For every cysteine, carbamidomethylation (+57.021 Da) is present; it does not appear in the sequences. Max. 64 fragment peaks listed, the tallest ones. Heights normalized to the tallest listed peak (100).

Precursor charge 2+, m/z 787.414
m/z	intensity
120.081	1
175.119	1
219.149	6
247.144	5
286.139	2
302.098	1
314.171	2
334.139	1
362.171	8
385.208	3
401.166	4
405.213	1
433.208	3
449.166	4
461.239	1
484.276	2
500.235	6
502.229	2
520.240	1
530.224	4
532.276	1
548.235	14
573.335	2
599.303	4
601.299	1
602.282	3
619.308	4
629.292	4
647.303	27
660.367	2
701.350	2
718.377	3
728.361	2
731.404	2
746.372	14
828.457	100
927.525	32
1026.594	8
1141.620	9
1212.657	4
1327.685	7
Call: VFDADVVPASGELVR - 99%
Molecular formula: C70H112N18O23
Backbone bonds with an ion: 10 of 14
Measured neutral mass: 1572.813 Da
Order not shown by the fragments: V1-F2, G11-V14
Explained peaks:
- 120.081: imm. F
- 175.119: y1
- 219.149: a2
- 247.144: b2
- 286.139: int ADV
- 302.098: int DAD
- 314.171: int DVV
- 334.139: int FDA
- 362.171: b3
- 385.208: int ADVV
- 401.166: int DADV
- 405.213: a4
- 433.208: b4
- 449.166: int FDAD
- 520.240: a5
- 530.224: b5-18
- 548.235: b5
- 573.335: y5
- 619.308: a6
- 629.292: b6-18
- 647.303: b6
- 660.367: y6
- 718.377: a7
- 728.361: b7-18
- 731.404: y7
- 746.372: b7
- 828.457: y8
- 927.525: y9
- 1026.594: y10
- 1141.620: y11
- 1212.657: y12
- 1327.685: y13

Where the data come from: The spectra were recorded with HCD fragmentation. Sample: chemically synthesised peptides.